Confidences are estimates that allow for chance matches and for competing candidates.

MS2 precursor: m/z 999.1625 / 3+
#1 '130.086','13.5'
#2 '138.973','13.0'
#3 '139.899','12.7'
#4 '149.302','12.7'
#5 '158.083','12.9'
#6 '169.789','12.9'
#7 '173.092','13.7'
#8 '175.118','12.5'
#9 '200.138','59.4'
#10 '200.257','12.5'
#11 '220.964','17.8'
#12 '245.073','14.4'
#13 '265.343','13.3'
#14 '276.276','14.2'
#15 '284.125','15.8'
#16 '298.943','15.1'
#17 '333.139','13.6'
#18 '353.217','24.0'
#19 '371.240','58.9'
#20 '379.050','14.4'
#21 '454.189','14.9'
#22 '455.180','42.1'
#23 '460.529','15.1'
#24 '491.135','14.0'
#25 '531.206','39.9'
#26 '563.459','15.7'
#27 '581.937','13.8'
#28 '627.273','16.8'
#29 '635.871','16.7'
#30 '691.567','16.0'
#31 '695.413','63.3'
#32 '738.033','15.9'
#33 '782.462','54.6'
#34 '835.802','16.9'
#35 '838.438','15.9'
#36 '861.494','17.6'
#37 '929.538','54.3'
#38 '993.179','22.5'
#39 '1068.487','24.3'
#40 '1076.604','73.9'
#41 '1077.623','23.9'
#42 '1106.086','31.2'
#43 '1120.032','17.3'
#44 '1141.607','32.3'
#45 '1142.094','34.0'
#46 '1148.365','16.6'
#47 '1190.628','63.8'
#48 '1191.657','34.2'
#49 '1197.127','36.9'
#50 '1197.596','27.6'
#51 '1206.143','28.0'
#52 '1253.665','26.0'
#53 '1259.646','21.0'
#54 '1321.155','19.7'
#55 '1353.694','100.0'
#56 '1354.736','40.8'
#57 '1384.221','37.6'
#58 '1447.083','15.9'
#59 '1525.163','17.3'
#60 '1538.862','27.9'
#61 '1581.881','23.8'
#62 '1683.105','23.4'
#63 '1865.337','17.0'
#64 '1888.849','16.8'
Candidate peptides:
1. HM(ox)RGLPYKATENDIYNFFSPLNPVR (confidence 90%)
Modified residues: oxidation on M2
Calculated mass: 2994.4810 Da
Intensity explained: 30%
Bonds covered: 8 of 24
Order taken from the database: H1-I14, P20-N22, P23-V24
Assigned peaks:
#1 '130.086','13.5' none
#2 '138.973','13.0' none
#3 '139.899','12.7' none
#4 '149.302','12.7' none
#5 '158.083','12.9' none
#6 '169.789','12.9' none
#7 '173.092','13.7' none
#8 '175.118','12.5' y1
#9 '200.138','59.4' none
#10 '200.257','12.5' none
#11 '220.964','17.8' none
#12 '245.073','14.4' none
#13 '265.343','13.3' none
#14 '276.276','14.2' none
#15 '284.125','15.8' none
#16 '298.943','15.1' none
#17 '333.139','13.6' none
#18 '353.217','24.0' none
#19 '371.240','58.9' y3
#20 '379.050','14.4' none
#21 '454.189','14.9' none
#22 '455.180','42.1' none
#23 '460.529','15.1' none
#24 '491.135','14.0' none
#25 '531.206','39.9' none
#26 '563.459','15.7' none
#27 '581.937','13.8' none
#28 '627.273','16.8' none
#29 '635.871','16.7' none
#30 '691.567','16.0' none
#31 '695.413','63.3' y6
#32 '738.033','15.9' none
#33 '782.462','54.6' y7
#34 '835.802','16.9' none
#35 '838.438','15.9' none
#36 '861.494','17.6' none
#37 '929.538','54.3' y8
#38 '993.179','22.5' prec-H2O+++
#39 '1068.487','24.3' none
#40 '1076.604','73.9' y9
#41 '1077.623','23.9' none
#42 '1106.086','31.2' none
#43 '1120.032','17.3' none
#44 '1141.607','32.3' none
#45 '1142.094','34.0' none
#46 '1148.365','16.6' none
#47 '1190.628','63.8' y10
#48 '1191.657','34.2' none
#49 '1197.127','36.9' none
#50 '1197.596','27.6' none
#51 '1206.143','28.0' none
#52 '1253.665','26.0' none
#53 '1259.646','21.0' none
#54 '1321.155','19.7' none
#55 '1353.694','100.0' y11
#56 '1354.736','40.8' none
#57 '1384.221','37.6' none
#58 '1447.083','15.9' none
#59 '1525.163','17.3' none
#60 '1538.862','27.9' none
#61 '1581.881','23.8' none
#62 '1683.105','23.4' none
#63 '1865.337','17.0' none
#64 '1888.849','16.8' none

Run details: Sample species: Homo sapiens. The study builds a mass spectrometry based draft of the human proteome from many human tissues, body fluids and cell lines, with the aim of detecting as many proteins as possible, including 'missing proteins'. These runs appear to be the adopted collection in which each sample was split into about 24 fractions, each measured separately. How were the ions fragmented? By HCD.